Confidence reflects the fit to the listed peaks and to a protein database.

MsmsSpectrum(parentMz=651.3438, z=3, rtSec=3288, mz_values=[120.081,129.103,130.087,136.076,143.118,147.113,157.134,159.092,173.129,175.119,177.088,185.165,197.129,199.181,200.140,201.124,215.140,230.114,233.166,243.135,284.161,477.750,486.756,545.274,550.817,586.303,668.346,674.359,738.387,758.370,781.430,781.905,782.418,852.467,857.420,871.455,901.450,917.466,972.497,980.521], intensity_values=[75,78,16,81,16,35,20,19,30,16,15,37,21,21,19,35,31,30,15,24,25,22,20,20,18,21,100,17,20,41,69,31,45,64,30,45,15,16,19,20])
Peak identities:
y1	147.113
y6	668.346
y7	781.430
y8	852.467
y9	980.521
b2	201.124
b8	758.370
b9	871.455
b10	972.497
b10²⁺	486.756
b12²⁺	586.303
y1-H2O	129.103
y1-NH3	130.087
b10-H2O²⁺	477.750
a2	173.129
int IT-H2O	197.129
int IT	215.140
int TQ	230.114
imm(Y)	136.076
Top hit: VTDKEAGGITQAIGAYMVK (0.90)
Error: +0.6 ppm
Share of listed intensity explained: 60%
Bond coverage: 8 of 18
Order not shown by the fragments: V1-T2, D3-G8, G14-V18

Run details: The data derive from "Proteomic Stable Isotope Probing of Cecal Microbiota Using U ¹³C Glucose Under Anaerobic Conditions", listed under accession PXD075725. Experimental condition: organism: mouse cecal microbiota; treatment: 100% U-13C glucose labelling; medium: deoxygenated M9 medium with 0.3 g/L sodium thioglycolate; setting: anaerobic incubation. Digestion of the proteins employed trypsin. Mass spectrometer Orbitrap Fusion Lumos, fragmentation HCD.